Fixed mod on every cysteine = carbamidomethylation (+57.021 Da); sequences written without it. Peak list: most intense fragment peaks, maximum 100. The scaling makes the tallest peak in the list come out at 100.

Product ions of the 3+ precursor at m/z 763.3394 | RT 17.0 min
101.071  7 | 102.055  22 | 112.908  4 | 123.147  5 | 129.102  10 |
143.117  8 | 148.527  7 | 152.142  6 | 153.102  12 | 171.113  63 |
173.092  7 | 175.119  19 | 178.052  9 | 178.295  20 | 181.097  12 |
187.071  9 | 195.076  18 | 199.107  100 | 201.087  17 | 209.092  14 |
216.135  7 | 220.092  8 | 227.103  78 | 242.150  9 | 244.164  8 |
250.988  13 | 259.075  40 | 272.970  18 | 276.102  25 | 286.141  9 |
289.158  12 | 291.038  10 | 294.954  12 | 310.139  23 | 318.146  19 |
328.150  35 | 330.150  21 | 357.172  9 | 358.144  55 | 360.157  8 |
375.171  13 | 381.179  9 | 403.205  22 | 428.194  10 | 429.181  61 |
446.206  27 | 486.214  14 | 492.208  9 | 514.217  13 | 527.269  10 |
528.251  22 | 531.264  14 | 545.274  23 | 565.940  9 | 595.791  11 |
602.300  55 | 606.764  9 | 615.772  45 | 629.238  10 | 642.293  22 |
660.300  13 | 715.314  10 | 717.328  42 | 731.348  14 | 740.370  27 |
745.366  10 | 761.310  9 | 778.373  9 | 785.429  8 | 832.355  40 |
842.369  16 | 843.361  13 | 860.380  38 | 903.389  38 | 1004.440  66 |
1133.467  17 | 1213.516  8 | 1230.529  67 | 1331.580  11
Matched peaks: 175.119 is y1 +R, 289.158 is y2 +N, 403.205 is y3 +N, 531.264 is y4 +Q, 602.300 is y5 +A, 717.328 is y6 +D, 832.355 is y7 +D, 903.389 is y8 +A, 1004.440 is y9 +T, 1133.467 is y10 +E, 1230.529 is y11 +P, 615.772 is y11++, 1331.580 is y12 +T, 276.102 is b2 +QM[Oxidation], 375.171 is b3 +V, 446.206 is b4 +A, 545.274 is b5 +V, 660.300 is b6 +D, 731.348 is b7 +A, 860.380 is b8 +E, 1213.516 is y11-NH3, 606.764 is y11-H2O++, 259.075 is b2-NH3, 358.144 is b3-NH3, 428.194 is b4-H2O, 429.181 is b4-NH3, 527.269 is b5-H2O, 528.251 is b5-NH3, 642.293 is b6-H2O, 842.369 is b8-H2O, 843.361 is b8-NH3, 101.071 is a1, 143.117 is VA-CO internal, 171.113 is VA internal, 173.092 is TA internal, 181.097 is PT-H2O internal, 187.071 is DA internal, 199.107 is PT internal, 201.087 is AE internal, 209.092 is EP-H2O internal, 227.103 is EP internal, 286.141 is AVD internal, 310.139 is EPT-H2O internal, 318.146 is M[Oxidation]VA internal, 328.150 is EPT internal, 514.217 is PETAD internal, 629.238 is PETADD internal, 102.055 is Imm-E
Plausible peptides:
* QM[Oxidation]VAVDAEPTPETADDAQNNR (prob. 0.99)
Chemical formula: C91H146N28O39S | Precursor mass error: -2.6 ppm | Share of listed intensity explained: 80% | Cleavages seen: 19 of 20 | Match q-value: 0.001 | Stretches of unproven order: Q1-M2

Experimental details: This sample is of Xenopus laevis origin. Sample conditions: material: egg extract replicating chromatin; fraction: band 05. The protease used was trypsin. Data acquired on Orbitrap Fusion Lumos.